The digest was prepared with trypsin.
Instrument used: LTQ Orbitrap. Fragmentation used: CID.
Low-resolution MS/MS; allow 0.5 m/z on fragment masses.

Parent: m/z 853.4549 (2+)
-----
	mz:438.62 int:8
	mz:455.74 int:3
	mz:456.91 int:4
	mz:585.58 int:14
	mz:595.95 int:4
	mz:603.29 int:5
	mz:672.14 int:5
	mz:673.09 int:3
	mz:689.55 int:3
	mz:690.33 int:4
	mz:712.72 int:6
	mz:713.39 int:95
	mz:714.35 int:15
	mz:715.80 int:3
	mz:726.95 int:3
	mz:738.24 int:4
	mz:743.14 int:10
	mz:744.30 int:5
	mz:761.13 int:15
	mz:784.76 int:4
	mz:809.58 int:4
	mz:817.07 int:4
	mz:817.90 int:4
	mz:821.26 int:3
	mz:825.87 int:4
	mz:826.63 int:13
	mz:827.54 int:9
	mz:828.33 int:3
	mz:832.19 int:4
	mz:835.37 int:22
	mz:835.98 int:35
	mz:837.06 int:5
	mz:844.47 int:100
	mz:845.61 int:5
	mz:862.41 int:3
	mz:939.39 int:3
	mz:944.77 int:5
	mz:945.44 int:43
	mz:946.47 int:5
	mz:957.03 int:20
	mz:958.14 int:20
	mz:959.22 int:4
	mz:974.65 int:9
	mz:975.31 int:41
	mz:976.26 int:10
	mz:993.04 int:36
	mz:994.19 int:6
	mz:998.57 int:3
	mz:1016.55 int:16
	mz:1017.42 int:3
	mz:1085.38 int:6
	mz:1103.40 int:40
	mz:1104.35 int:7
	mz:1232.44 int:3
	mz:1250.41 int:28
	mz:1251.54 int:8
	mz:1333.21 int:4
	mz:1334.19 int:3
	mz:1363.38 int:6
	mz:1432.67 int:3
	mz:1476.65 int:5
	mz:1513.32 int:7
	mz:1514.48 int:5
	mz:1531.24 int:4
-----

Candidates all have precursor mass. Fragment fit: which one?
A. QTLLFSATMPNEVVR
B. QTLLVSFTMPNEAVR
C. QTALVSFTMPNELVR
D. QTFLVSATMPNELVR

QTLLFSATMPNEVVR, choice A. Matched b and y fragment ions: 15 for A, 5 for B, 4 for C and 4 for D.

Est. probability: 99%
Identified fragments: {"713.39": "y(6)", "945.44": "y(8)", "1016.55": "y(9)", "1103.40": "y(10)", "1250.41": "y(11)", "1476.65": "y(13)", "603.29": "b(5)", "690.33": "b(6)", "761.13": "b(7)", "862.41": "b(8)", "1432.67": "b(13)", "998.57": "y(9)-H2O", "1085.38": "y(10)-H2O", "1232.44": "y(11)-H2O", "672.14": "b(6)-H2O", "743.14": "b(7)-H2O", "975.31": "b(9)-H2O", "714.35": "y(6) iso1", "946.47": "y(8) iso1", "976.26": "b(9)-H2O iso1", "1017.42": "y(9) iso1", "1104.35": "y(10) iso1", "1251.54": "y(11) iso1"}